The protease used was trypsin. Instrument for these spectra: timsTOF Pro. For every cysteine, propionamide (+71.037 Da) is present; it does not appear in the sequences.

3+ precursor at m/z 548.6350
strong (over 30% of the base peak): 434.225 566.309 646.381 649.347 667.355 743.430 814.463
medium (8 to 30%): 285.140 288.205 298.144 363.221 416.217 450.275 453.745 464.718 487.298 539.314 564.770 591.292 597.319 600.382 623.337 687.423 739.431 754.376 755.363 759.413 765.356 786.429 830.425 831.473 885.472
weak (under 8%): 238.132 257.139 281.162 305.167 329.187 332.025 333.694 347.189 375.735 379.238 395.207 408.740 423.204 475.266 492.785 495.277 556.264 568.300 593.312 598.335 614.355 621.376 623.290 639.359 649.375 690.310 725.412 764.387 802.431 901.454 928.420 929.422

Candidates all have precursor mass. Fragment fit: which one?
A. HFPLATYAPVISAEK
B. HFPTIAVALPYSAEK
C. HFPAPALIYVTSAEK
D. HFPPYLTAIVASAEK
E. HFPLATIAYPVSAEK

A.

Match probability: 99%
Ions assigned:
mz,ion
257.139,a2
285.140,b2
329.187,y3-H2O
347.189,y3
416.217,y4-H2O
434.225,y4
495.277,b4
566.309,b5
623.337,y12-NH3++
639.359,a6
646.381,y6
649.347,b12++
667.355,b6
725.412,y7-H2O
743.430,y7
802.431,a7
814.463,y8
830.425,b7
901.454,b8